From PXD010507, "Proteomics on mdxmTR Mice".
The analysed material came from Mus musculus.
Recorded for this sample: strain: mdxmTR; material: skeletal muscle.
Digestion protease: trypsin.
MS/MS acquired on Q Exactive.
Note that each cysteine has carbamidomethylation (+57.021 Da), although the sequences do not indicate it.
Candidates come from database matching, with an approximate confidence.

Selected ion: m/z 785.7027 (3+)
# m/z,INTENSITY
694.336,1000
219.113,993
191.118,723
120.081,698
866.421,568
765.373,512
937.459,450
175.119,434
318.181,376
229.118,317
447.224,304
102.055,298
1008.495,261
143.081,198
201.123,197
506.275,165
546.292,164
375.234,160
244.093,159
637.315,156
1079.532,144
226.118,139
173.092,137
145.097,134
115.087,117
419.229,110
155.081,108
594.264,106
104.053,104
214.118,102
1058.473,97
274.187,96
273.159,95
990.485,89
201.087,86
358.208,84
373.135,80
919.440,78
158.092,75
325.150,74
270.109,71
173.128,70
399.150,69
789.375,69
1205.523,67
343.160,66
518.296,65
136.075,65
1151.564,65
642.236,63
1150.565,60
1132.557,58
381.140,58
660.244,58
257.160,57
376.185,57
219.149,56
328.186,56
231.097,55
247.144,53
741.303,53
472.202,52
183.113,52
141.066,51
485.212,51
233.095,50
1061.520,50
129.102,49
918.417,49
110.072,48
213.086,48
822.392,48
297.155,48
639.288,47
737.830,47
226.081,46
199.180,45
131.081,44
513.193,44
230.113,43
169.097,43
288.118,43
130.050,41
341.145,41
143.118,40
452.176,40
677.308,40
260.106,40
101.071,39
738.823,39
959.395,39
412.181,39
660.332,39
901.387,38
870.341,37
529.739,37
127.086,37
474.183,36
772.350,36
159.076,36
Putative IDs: {"AFVEVNEEGTEAAAATAGMMTVR": "99%"}
Modified residues: none
Calculated mass: 2354.0882 Da
Bond coverage: 19 of 22
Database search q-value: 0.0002
Stretches of unproven order: A1-F2, G9-E11
Assigned peaks:
imm(E) 102.055
imm(M) 104.053
int. AA-CO 115.087
imm(F) 120.081
int. GT-CO 131.081
int. GT-H2O 141.066
int. AA 143.081
int. AT-CO 145.097
int. AT-H2O 155.081
y1-NH3 158.092
int. GT 159.076
int. AT 173.092
int. TV-CO 173.128
y1 175.119
int. TV-H2O 183.113
a2 191.118
int. EA 201.087
int. TV 201.123
int. TE-H2O 213.086
int. VN 214.118
b2 219.113
int. FV-CO 219.149
int. NE-H2O 226.081
int. VE 229.118
int. TAG 230.113
int. TE 231.097
int. MT 233.095
int. NE 244.093
int. FV 247.144
y2-NH3 257.160
int. AGM 260.106
int. EGT-H2O 270.109
y2 274.187
int. EGT 288.118
b3 318.181
int. EVN-H2O 325.150
int. VEV 328.186
int. EVN 343.160
y3-NH3 358.208
int. NEE 373.135
y3 375.234
int. FVE 376.185
a4 419.229
b4 447.224
int. EVNE 472.202
y4 506.275
a5 518.296
b5 546.292
y5 637.315
b6 660.332
y6-NH3 677.308
y6 694.336
y7 765.373
b7-NH3 772.350
b7 789.375
y8 866.421
b8-NH3 901.387
b8 918.417
y9-H2O 919.440
y9 937.459
y10-H2O 990.485
y10 1008.495
b10-H2O 1058.473
y11-H2O 1061.520
y11 1079.532
y12-H2O 1132.557
y12 1150.565
y12 iso1 1151.564
b11 1205.523